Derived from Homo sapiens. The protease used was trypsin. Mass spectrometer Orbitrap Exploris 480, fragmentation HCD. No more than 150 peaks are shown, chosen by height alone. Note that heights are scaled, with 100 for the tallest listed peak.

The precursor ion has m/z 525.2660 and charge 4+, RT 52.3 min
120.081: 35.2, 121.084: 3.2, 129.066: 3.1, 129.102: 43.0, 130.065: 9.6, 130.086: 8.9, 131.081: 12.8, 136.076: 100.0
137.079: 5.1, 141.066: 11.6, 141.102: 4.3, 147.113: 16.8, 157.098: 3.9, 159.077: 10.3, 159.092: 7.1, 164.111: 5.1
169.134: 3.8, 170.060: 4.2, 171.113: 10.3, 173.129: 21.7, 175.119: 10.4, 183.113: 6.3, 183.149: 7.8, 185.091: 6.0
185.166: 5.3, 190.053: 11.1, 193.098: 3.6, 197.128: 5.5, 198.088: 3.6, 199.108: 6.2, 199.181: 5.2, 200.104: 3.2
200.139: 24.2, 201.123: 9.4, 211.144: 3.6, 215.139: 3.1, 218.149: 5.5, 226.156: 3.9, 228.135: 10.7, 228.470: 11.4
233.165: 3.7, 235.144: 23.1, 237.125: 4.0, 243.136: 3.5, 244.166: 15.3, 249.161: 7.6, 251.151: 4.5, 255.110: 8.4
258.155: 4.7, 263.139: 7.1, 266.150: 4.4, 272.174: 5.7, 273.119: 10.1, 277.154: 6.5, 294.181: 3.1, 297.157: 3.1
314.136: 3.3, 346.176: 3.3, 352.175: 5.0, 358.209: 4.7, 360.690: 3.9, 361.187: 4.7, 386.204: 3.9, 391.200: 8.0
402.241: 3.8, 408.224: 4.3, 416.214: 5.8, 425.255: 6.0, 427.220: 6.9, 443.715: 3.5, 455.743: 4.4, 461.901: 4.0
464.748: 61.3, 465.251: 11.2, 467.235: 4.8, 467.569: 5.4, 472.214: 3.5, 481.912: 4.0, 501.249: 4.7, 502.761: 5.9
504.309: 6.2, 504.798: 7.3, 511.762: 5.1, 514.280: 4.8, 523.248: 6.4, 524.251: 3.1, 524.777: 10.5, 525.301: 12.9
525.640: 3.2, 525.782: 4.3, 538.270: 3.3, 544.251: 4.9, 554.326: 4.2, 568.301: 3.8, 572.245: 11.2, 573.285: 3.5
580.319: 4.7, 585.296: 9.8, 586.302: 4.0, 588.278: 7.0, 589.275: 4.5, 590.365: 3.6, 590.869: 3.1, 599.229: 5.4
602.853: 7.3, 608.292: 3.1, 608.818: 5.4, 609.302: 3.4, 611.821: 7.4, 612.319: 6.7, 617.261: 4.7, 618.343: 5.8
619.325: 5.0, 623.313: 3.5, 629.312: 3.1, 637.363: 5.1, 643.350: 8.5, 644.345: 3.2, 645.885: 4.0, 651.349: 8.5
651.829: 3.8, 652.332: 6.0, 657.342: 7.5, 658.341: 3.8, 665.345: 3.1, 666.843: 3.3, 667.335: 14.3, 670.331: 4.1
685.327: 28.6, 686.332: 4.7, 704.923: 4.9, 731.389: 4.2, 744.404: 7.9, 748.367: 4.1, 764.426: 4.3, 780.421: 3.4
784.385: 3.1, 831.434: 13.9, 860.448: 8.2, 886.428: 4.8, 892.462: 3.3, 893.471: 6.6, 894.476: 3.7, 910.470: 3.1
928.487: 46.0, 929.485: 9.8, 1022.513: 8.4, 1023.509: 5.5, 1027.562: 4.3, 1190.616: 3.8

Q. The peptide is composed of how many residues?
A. Length: 17 residues.

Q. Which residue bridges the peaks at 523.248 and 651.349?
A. It works out to 128.101, which fits lysine (K) (residue mass 128.095).

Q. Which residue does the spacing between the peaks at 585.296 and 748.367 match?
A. The residue matching the gap of 163.071 is tyrosine (Y), residue mass 163.063.

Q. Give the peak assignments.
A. 147.113 y1, 294.181 y2, 408.224 y3, 523.248 y4, 651.349 y5, 764.426 y6, 893.471 y7, 1022.513 y8, 511.762 y8^2, 568.301 y9^2, 611.821 y10^2, 585.296 b5, 748.367 b6, 129.102 y1-H2O, 130.086 y1-NH3, 277.154 y2-NH3, 391.200 y3-NH3, 502.761 y8-H2O^2, 666.843 y11-H2O^2, 667.335 y11-NH3^2, 472.214 int KNND, 120.081 immonium F, 136.076 immonium Y, 121.084 immonium F isotope, 137.079 immonium Y isotope, 524.251 y4 isotope, 586.302 b5 isotope, 612.319 y10^2 isotope, 894.476 y7 isotope, 1023.509 y8 isotope

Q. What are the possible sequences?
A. IKNNDYQSIEELKDNFK (firm)
Likely also present: GTNIYVPSSYHLPK (3+, m/z 525.94): 159.077 b2, 244.166 y2, 273.119 b3, 386.204 b4, 744.404 y6, 831.434 y7, 928.487 y8, 1027.562 y9, 1190.616 y10